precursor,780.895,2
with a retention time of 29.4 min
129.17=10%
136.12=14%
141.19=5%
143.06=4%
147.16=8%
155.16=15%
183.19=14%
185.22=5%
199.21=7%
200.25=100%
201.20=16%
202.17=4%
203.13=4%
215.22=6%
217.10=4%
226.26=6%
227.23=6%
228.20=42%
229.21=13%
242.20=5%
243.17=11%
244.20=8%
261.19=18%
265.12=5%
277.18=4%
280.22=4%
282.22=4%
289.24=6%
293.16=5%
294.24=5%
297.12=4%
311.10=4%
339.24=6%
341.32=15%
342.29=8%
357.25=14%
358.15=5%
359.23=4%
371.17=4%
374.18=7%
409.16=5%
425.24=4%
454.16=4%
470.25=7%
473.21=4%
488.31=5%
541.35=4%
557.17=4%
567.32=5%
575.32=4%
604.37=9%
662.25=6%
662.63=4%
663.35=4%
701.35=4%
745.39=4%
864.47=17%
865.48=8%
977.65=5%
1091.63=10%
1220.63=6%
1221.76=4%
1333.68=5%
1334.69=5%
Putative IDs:
1. NILENISDSSNINK	99%
Modified residues: none
Formula: C64H109N19O26
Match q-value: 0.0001
From protein: Myb-like protein X (LOC551646, A0A7M7MW77)
Protein positions: 1010-1023
Precursor neutral mass: 1559.775 Da
Residues the ladder does not order: N1-I2, S7-D8
Peaks accounted for:
129.17=10% (y(1)-H2O)
136.12=14% (none)
141.19=5% (none)
143.06=4% (none)
147.16=8% (y(1))
155.16=15% (none)
183.19=14% (none)
185.22=5% (none)
199.21=7% (none)
200.25=100% (a(2))
201.20=16% (none)
202.17=4% (none)
203.13=4% (none)
215.22=6% (none)
217.10=4% (none)
226.26=6% (none)
227.23=6% (none)
228.20=42% (b(2))
229.21=13% (none)
242.20=5% (none)
243.17=11% (y(2)-H2O)
244.20=8% (none)
261.19=18% (y(2))
265.12=5% (none)
277.18=4% (none)
280.22=4% (none)
282.22=4% (none)
289.24=6% (none)
293.16=5% (none)
294.24=5% (none)
297.12=4% (none)
311.10=4% (none)
339.24=6% (none)
341.32=15% (b(3))
342.29=8% (none)
357.25=14% (y(3)-NH3)
358.15=5% (none)
359.23=4% (none)
371.17=4% (none)
374.18=7% (y(3))
409.16=5% (none)
425.24=4% (none)
454.16=4% (none)
470.25=7% (none)
473.21=4% (none)
488.31=5% (y(4))
541.35=4% (none)
557.17=4% (none)
567.32=5% (b(5)-NH3)
575.32=4% (y(5))
604.37=9% (none)
662.25=6% (y(6))
662.63=4% (none)
663.35=4% (none)
701.35=4% (none)
745.39=4% (none)
864.47=17% (y(8))
865.48=8% (y(8) isotope)
977.65=5% (y(9))
1091.63=10% (y(10))
1220.63=6% (y(11))
1221.76=4% (y(11) isotope)
1333.68=5% (y(12))
1334.69=5% (y(12) isotope)

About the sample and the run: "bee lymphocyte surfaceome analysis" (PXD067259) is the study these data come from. Taxon: Apis mellifera. The sample: material: hemocytes; extract: cell-surface tryptic shaving peptides. Cleaved with trypsin. Run on Orbitrap Exploris 240, fragmented with HCD. The fragment scans are low resolution (about ±0.5 m/z).